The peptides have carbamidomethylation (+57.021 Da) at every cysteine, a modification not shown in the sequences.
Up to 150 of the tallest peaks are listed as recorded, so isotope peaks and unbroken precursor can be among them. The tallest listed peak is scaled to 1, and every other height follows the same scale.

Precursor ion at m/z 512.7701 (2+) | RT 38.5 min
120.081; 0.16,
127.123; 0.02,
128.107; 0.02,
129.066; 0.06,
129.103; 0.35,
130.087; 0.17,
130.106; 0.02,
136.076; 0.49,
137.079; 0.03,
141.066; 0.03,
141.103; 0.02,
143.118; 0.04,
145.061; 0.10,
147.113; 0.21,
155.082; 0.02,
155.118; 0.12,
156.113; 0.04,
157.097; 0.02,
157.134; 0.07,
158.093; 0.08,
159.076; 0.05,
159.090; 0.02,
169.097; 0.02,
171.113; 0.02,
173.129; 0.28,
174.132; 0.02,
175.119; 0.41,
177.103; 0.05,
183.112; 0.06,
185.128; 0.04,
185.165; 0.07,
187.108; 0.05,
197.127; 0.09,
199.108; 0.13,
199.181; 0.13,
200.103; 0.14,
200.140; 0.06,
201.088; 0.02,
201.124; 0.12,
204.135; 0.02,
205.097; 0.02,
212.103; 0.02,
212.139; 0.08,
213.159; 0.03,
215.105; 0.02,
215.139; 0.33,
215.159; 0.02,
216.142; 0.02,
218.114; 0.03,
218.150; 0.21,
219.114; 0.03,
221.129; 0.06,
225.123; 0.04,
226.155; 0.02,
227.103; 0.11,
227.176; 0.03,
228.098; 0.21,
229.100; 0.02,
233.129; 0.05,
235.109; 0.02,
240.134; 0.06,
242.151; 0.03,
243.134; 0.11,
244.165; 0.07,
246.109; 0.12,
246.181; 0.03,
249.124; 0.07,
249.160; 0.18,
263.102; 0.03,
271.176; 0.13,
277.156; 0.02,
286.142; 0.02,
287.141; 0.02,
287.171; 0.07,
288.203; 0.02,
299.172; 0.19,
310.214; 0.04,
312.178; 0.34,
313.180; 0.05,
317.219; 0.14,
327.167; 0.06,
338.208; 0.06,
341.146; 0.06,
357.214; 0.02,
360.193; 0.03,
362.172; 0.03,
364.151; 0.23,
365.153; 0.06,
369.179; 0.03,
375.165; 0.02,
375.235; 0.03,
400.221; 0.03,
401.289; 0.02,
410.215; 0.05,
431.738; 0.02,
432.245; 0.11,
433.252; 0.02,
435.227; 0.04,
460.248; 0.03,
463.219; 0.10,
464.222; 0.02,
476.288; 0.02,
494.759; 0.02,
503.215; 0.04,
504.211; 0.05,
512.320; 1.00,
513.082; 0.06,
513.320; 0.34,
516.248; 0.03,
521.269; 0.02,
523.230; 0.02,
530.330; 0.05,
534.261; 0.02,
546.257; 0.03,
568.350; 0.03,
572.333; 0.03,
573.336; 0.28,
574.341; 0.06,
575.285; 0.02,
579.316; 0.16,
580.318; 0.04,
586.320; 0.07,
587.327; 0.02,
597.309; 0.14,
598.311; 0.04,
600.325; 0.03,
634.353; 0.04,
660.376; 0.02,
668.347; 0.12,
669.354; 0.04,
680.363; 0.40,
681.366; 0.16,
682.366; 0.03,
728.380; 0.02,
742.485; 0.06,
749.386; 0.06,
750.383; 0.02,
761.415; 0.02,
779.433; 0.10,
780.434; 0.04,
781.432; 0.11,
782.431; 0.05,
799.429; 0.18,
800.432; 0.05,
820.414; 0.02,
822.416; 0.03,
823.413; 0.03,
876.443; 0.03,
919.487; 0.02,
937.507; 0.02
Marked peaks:
y1: 147.113
y2: 218.150
y3: 317.219
y4: 432.245
y5: 579.316
y6: 680.363
y7: 779.433
y9: 937.507
b2: 145.061
b3: 246.109
y1-18: 129.103
y1-17: 130.087
y2-18: 200.140
y2-17: 201.124
y7-18: 761.415
y8-18^2: 431.738
y9-18: 919.487
y9-18^2: 460.248
b3-18: 228.098
b4-18: 327.167
b6-18: 575.285
a3: 218.114
internal DVA: 286.142
internal FDV: 362.172
internal TFD: 364.151
internal VTFD: 463.219
imm. F: 120.081
y1-18 M+1: 130.106
b3-18 M+1: 229.100
internal TFD M+1: 365.153
y4 M+1: 433.252
internal VTFD M+1: 464.222
y5 M+1: 580.318
y6 M+1: 681.366
y6 M+2: 682.366
y7 M+1: 780.434
Suggested sequence: SGTVTFDVAK
Chance of being right: 0.99
Mods: none | Theoretical neutral mass: 1023.5237 Da | Error: +1.9 ppm | Share of listed intensity explained: 29% | Bonds covered: 9 of 9 | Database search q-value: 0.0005 | Precursor neutral mass: 1023.526 Da

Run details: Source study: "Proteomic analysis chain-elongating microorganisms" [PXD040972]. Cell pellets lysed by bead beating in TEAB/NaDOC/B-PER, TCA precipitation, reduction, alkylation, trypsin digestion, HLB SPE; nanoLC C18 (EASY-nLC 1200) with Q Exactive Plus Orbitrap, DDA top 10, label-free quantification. Cleaved with trypsin. How were the ions fragmented? By HCD.